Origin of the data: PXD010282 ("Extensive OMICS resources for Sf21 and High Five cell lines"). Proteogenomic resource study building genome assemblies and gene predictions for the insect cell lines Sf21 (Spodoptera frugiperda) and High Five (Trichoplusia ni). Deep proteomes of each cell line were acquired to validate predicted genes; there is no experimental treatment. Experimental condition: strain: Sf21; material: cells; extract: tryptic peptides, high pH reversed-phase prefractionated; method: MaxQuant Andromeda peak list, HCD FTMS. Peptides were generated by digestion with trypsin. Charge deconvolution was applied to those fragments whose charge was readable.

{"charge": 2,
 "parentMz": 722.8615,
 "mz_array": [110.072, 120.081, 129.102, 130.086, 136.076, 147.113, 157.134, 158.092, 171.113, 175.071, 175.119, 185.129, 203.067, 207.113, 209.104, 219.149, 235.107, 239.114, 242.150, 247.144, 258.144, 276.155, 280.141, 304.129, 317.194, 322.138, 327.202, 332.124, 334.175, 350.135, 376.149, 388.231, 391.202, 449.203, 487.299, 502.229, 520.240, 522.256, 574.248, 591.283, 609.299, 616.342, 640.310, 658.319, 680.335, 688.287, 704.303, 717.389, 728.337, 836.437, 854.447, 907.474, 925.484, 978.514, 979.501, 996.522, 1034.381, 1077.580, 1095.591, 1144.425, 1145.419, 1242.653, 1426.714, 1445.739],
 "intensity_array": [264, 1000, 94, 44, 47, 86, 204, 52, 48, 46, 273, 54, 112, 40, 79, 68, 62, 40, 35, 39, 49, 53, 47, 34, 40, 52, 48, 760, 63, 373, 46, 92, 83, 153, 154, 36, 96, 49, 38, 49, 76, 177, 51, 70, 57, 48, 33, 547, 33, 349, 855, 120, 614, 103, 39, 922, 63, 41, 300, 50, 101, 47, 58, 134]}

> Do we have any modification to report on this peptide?
The answer is no.

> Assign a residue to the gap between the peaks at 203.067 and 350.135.
The observed gap, 147.068, agrees with the residue mass of phenylalanine (F), 147.068.

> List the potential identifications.
DSFVAAHTEVAAAR, probability 99%

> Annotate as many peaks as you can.
110.072 = immonium H, 120.081 = immonium F, 158.092 = y1-NH3, 171.113 = int. VA, 175.071 = a2, 175.119 = y1, 203.067 = b2, 207.113 = int. SF-CO, 209.104 = int. AH, 219.149 = int. FV-CO, 235.107 = int. SF, 239.114 = int. HT, 242.150 = int. VAA, 247.144 = int. FV, 280.141 = int. AAH, 317.194 = y3, 322.138 = a3, 332.124 = b3-H2O, 334.175 = int. SFV, 350.135 = b3, 388.231 = y4, 449.203 = b4, 487.299 = y5, 502.229 = b5-H2O, 520.240 = b5, 591.283 = b6, 616.342 = y6, 717.389 = y7, 728.337 = b7, 836.437 = y8-H2O, 854.447 = y8, 907.474 = y9-H2O, 925.484 = y9, 978.514 = y10-H2O, 979.501 = y10-NH3, 996.522 = y10, 1077.580 = y11-H2O, 1095.591 = y11, 1242.653 = y12

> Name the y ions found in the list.
y1, y3, y4, y5, y6, y7, y8, y9, y10, y11 and y12.

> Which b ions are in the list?
b2, b3, b4, b5, b6 and b7.

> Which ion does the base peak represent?
The peak at m/z 120.081 comes from immonium F, that is, the immonium ion of phenylalanine.

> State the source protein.
Protein diaphanous isoform X2 (LOC118280235, A0A9R0E408, Spodoptera frugiperda), residues 987 to 1000.